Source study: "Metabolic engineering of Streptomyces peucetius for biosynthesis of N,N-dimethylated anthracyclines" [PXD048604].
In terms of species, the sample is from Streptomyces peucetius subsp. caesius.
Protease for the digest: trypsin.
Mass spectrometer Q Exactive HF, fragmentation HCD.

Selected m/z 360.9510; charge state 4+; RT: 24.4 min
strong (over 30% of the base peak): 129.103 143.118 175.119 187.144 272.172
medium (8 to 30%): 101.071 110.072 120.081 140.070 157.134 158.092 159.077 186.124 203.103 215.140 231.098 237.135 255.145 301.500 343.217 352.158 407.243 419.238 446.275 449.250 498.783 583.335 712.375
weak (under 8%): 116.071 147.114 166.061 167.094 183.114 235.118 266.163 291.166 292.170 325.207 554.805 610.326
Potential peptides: {"TLTEVGKEHGLTR": 0.99}
Monoisotopic mass: 1439.7732 Da
Error: +1.1 ppm
Matched intensity: 51%
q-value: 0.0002
Neutral mass: 1439.775 Da
Residues the ladder does not order: T1-L2, T3-E4, G6-K7, G10-T12
Fragment matches: imm H at 110.07, y1-NH3 at 158.09, y1 at 175.12, y3-H2O++ at 186.12, a2 at 187.14, TE-CO internal at 203.10, b2 at 215.14, TE internal at 231.10, y5++ at 292.17, y4 at 446.28, y8++ at 449.25, y9++ at 498.78, y5 at 583.34, y6 at 712.38